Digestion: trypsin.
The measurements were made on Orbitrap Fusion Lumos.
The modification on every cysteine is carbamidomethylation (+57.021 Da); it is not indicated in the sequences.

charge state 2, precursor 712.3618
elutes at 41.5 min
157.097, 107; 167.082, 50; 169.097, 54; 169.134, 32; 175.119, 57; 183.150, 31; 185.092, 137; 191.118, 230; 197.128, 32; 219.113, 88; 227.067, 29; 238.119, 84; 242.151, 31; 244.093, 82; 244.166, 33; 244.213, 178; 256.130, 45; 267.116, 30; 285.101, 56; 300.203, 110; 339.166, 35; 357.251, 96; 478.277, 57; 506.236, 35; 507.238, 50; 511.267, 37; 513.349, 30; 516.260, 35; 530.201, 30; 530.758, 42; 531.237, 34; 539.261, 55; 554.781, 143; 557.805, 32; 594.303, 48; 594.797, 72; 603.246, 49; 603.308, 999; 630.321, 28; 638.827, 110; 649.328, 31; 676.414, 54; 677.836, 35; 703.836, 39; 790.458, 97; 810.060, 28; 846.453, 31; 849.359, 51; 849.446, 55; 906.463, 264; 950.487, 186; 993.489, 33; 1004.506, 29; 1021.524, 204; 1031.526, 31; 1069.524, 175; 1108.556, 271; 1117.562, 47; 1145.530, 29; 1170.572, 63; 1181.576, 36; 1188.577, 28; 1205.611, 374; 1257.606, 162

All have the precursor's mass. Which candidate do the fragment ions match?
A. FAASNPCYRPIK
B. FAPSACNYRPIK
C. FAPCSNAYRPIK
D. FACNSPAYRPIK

B, i.e. FAPSACNYRPIK.

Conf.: very high, 99%
Peak labels:
- internal PS-CO, 157.10
- internal PS-H2O, 167.08
- internal AP, 169.10
- internal PS, 185.09
- a2, 191.12
- b2, 219.11
- internal APS-H2O, 238.12
- internal APS, 256.13
- y3, 357.25
- y8^2+, 511.27
- y4, 513.35
- internal PSACN, 530.20
- y9^2+, 554.78
- y10-H2O^2+, 594.30
- y10-NH3^2+, 594.80
- y10^2+, 603.31
- y11^2+, 638.83
- y5, 676.41
- y6, 790.46
- y7, 950.49
- y8-NH3, 1004.51
- y8, 1021.52
- y9, 1108.56
- y10-NH3, 1188.58
- y10, 1205.61